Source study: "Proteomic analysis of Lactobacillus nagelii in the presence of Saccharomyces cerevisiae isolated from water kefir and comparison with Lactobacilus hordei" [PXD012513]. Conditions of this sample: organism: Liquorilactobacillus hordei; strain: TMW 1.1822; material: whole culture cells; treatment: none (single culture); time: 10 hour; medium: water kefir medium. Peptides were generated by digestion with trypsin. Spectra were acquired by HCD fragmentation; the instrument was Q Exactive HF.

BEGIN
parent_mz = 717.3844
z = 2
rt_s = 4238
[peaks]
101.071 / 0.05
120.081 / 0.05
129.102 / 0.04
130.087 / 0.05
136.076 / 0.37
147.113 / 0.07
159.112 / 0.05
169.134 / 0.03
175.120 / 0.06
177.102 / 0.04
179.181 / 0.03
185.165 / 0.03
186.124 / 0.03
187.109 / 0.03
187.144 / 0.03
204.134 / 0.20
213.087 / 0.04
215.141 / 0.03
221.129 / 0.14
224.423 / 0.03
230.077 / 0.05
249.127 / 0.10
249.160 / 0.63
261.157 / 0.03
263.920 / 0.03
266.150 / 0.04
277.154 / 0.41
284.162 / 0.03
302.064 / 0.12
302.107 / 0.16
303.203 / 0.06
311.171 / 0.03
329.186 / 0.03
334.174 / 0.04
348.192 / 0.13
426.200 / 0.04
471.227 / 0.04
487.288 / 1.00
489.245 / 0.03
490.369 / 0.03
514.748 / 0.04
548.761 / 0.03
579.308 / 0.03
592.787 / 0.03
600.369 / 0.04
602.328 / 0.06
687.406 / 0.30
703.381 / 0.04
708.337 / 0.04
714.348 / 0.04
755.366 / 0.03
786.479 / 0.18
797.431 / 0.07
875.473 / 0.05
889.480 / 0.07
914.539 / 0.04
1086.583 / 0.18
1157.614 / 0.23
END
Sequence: LYAGDQVSIPSVGK 99%
Modifications: none; Theoretical neutral mass: 1432.7562 Da; Precursor mass error: -1.4 ppm; Share of listed intensity explained: 70%; Bond coverage: 10 of 13; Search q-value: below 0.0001; Protein match: RNA-binding protein (BSQ49_00020, A0A3Q8CRV4); Location: 53-66; Organism: Liquorilactobacillus hordei; Neutral mass: 1432.754 Da
Peak assignments:
* 147.113 = y1
* 204.134 = y2
* 303.203 = y3
* 487.288 = y5
* 600.369 = y6
* 687.406 = y7
* 786.479 = y8
* 914.539 = y9
* 1086.583 = y11
* 1157.614 = y12
* 579.308 = y12²⁺
* 277.154 = b2
* 348.192 = b3
* 129.102 = y1-H2O
* 130.087 = y1-NH3
* 186.124 = y2-H2O
* 187.109 = y2-NH3
* 249.160 = a2
* 266.150 = int. PSV-H2O
* 284.162 = int. PSV
* 101.071 = imm. Q
* 136.076 = imm. Y